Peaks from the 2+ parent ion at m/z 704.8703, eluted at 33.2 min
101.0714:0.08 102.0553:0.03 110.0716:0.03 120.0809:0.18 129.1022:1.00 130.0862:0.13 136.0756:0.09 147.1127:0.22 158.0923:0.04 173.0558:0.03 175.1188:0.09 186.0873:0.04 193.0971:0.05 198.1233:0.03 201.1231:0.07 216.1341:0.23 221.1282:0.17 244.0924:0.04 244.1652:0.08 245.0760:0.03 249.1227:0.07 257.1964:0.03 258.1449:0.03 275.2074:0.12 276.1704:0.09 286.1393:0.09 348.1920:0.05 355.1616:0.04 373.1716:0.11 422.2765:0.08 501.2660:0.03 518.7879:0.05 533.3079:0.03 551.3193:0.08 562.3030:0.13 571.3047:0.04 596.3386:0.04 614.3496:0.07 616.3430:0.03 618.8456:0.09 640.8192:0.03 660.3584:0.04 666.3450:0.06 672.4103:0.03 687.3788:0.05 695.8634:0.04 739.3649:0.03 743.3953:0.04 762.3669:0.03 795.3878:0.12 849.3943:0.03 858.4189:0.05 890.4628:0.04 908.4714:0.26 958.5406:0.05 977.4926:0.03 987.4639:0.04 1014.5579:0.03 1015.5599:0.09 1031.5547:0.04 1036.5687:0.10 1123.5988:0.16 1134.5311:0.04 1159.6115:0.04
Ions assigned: 147.1127: y1+, 275.2074: y2+, 422.2765: y3+, 551.3193: y4+, 666.3450: y5+, 795.3878: y6+, 908.4714: y7+, 1036.5687: y8+, 518.7879: y8++, 1123.5988: y9+, 562.3030: y9++, 618.8456: y10++, 173.0558: b2+, 286.1393: b3+, 373.1716: b4+, 501.2660: b5+, 614.3496: b6+, 743.3953: b7+, 858.4189: b8+, 987.4639: b9+, 1134.5311: b10+, 129.1022: y1-H2O+, 130.0862: y1-NH3+, 257.1964: y2-H2O+, 533.3079: y4-H2O+, 890.4628: y7-H2O+, 355.1616: b4-H2O+, 596.3386: b6-H2O+, 258.1449: a3+, 695.8634: prec-H2O++, 198.1233: internal-SK-H2O, 201.1231: internal-IS, 216.1341: internal-SK, 245.0760: internal-ED, 276.1704: internal-FK, 102.0553: imm(E), 120.0809: imm(F)
Top hit: GDISKLEDEFKK (prob. 99%)
PTMs: none
Chemical formula: C62H101N15O22
Calculated monoisotopic mass: 1407.7246 Da
Precursor error: +1.1 ppm
Intensity explained: 74%
Bond coverage: 10 of 11
Protein's organism: Phaeodactylum tricornutum
Neutral mass: 1407.726 Da

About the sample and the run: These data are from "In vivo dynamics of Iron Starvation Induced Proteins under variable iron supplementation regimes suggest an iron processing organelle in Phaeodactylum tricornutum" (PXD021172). The material is from Phaeodactylum tricornutum. Sample details: material: cells. The digest was prepared with trypsin. MS used: Q Exactive Plus.